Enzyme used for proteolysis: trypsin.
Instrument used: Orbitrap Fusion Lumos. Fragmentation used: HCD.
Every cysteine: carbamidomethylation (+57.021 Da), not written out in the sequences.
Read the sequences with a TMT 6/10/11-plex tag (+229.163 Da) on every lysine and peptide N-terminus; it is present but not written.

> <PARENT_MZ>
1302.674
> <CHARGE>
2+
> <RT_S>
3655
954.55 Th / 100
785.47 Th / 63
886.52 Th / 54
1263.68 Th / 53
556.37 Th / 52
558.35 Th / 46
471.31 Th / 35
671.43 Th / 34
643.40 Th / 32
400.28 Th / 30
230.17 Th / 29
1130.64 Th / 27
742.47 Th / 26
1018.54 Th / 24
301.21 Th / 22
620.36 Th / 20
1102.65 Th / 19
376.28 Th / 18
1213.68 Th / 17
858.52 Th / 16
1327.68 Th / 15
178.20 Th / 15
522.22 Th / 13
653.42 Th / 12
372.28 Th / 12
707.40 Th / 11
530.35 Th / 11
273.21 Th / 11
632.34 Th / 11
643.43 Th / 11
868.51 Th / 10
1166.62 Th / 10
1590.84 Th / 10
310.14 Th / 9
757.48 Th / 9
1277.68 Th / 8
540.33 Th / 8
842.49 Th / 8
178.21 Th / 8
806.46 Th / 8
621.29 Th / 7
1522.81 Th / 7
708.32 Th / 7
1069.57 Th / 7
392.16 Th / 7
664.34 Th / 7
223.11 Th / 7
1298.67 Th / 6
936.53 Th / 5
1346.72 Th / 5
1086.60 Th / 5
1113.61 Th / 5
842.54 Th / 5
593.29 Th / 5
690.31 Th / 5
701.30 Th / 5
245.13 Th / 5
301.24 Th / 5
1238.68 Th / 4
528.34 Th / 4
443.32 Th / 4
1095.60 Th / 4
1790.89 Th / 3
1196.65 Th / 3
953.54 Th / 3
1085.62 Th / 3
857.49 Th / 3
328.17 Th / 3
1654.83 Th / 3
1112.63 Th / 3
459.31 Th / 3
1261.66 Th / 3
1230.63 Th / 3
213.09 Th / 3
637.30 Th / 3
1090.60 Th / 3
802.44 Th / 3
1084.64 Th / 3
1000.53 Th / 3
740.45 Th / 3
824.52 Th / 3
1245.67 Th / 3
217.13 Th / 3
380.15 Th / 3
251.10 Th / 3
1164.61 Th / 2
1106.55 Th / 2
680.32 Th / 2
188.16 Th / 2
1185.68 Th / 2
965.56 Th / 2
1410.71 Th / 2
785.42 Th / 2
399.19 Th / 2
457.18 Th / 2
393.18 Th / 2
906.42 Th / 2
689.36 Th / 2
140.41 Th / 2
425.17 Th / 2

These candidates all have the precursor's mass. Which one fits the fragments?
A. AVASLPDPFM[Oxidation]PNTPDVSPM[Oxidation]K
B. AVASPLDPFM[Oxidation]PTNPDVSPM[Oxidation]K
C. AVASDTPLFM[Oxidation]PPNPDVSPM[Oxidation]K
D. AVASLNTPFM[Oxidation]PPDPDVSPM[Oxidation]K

AVASLNTPFM[Oxidation]PPDPDVSPM[Oxidation]K, listed as D. Matched b and y fragment ions: 10 for A, 9 for B, 9 for C and 17 for D.

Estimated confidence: 99%
Assigned peaks: 376.28 y1; 620.36 y3; 707.40 y4; 806.46 y5; 1018.54 y7; 1230.63 y9; 1327.68 y10; 664.34 y10^2+; 301.21 b1; 400.28 b2; 471.31 b3; 558.35 b4; 671.43 b5; 785.47 b6; 886.52 b7; 1130.64 b9; 1277.68 b10; 459.31 y2-64; 556.37 y3-64; 643.40 y4-64; 742.47 y5-64; 857.49 y6-64; 954.55 y7-64; 1000.53 y7-18; 1069.57 y8-64; 1166.62 y9-64; 1263.68 y10-64; 632.34 y10-64^2+; 1410.71 y11-64; 1654.83 y13-64; 540.33 b4-18; 653.42 b5-18; 868.51 b7-18; 965.56 b8-18; 1112.63 b9-18; 1113.61 b9-17; 1213.68 b10-64; 1522.81 b13-64; 273.21 a1; 372.28 a2; 443.32 a3; 530.35 a4; 643.43 a5; 757.48 a6; 858.52 a7; 1102.65 a9; 213.09 internal PD; 217.13 internal PF-28; 245.13 internal PF; 310.14 internal PPD; 392.16 internal PFM[Oxidation]; 399.19 internal PDVS; 425.17 internal PDPD; 457.18 internal M[Oxidation]PPD; 522.22 internal PPDPD; 621.29 internal PPDPDV; 701.30 internal PFM[Oxidation]PPD; 230.17 cleaved tag